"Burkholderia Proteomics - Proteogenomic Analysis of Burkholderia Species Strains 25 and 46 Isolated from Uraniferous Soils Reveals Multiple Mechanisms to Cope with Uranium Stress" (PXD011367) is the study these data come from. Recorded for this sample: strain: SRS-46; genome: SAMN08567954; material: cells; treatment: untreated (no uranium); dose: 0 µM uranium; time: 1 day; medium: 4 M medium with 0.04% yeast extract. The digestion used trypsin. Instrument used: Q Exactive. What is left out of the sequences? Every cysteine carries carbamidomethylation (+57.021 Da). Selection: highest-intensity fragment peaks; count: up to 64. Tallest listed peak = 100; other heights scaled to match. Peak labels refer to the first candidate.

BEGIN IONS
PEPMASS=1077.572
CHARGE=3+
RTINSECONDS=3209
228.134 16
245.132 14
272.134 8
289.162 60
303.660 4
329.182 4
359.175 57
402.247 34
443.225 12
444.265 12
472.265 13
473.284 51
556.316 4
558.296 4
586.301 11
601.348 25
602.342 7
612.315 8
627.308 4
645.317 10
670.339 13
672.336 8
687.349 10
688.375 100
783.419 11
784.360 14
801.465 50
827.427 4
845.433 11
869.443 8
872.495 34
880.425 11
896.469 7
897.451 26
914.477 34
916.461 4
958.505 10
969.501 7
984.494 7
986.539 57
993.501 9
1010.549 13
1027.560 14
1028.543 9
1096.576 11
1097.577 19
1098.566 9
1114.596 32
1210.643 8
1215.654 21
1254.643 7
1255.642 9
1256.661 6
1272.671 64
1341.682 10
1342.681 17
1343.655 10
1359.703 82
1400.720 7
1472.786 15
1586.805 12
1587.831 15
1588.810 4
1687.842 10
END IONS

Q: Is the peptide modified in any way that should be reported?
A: Modifications to report: none.

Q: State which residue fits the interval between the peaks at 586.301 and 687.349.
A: A residue mass of 101.048, that of threonine (T), matches the observed gap of 101.048.

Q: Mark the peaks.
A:
int. LN	228.13
b2+	245.13
y2-NH3+	272.13
y2+	289.16
int. INT	329.18
b3+	359.18
y3+	402.25
int. NINT	443.23
a4+	444.27
b4+	472.27
y4+	473.28
b5+	586.30
y5+	601.35
b6+	687.35
y6+	688.38
b7-NH3+	784.36
y7+	801.47
y8+	872.50
b8-H2O+	896.47
b8-NH3+	897.45
b8+	914.48
y9-NH3+	969.50
y9+	986.54
y19-H2O++	993.50
b9+	1027.56
b10-H2O+	1096.58
b10-NH3+	1097.58
b10+	1114.60
b11-NH3+	1210.64
y11+	1215.65
y12-H2O+	1254.64
y12-NH3+	1255.64
y12+	1272.67
y13-H2O+	1341.68
y13-NH3+	1342.68
y13+	1359.70
y14+	1472.79

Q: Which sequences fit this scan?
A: MLNINTNILSLSTQTNLSGTQNALSQAINR 0.99

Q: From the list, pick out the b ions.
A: b2, b3, b4, b5, b6, b8, b9 and b10.

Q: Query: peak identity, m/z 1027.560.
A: Peak m/z 1027.560 -> b9+: the first 9 residues (MLNINTNIL), charge 1+.

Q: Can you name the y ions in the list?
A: y2, y3, y4, y5, y6, y7, y8, y9, y11, y12, y13 and y14.